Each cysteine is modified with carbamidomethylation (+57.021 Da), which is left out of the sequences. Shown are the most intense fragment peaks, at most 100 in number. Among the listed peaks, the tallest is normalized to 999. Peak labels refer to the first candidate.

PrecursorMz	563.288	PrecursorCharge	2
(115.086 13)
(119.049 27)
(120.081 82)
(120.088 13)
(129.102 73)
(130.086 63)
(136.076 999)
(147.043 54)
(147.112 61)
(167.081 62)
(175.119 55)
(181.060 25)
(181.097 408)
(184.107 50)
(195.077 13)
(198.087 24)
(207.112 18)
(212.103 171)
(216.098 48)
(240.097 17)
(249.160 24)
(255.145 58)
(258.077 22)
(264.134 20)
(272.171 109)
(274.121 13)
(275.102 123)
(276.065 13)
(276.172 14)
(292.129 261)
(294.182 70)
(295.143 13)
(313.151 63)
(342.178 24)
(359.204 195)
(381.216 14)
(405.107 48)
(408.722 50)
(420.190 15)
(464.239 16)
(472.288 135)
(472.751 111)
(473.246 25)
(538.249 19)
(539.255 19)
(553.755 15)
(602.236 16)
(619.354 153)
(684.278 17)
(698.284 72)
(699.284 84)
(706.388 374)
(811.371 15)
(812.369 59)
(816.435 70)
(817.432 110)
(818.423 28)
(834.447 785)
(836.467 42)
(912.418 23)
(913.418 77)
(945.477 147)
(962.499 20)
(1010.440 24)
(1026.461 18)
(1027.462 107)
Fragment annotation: y1 +R = 175.119, y2 +P = 272.171, y3 +S = 359.204, y4 +L = 472.288, y5 +F = 619.354, y6 +S = 706.388, y7 +Q = 834.447, y8 +Q = 962.499, b2 +YQ = 292.129, b3 +Q = 420.190, y2-NH3 = 255.145, y3-NH3 = 342.178, y7-H2O = 816.435, y7-H2O++ = 408.722, y8-NH3 = 945.477, y8-H2O++ = 472.751, y8-NH3++ = 473.246, b2-H2O = 274.121, b2-NH3 = 275.102, a2 = 264.134, int QS-H2O = 198.087, int QS = 216.098, imm. F = 120.081, imm. Y = 136.076
Match: YQQSFLSPR
Conf.: high, 99%
Molecular formula: C51H76N14O15; Monoisotopic mass: 1124.5615 Da; Matched intensity: 65%; Backbone bonds with an ion: 8 of 8; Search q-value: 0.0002; Protein match: Transcobalamin-2 (TCN2, A0A8C0TJF2)

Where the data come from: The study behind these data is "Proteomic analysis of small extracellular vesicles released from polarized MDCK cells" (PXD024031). The material is from Canis lupus familiaris. Sample details: strain: MDCK; material: small extracellular vesicles (100,000 g pellet) from conditioned medium; medium: culture medium without fetal bovine serum. Digest: trypsin. Note that the instrument was Q Exactive.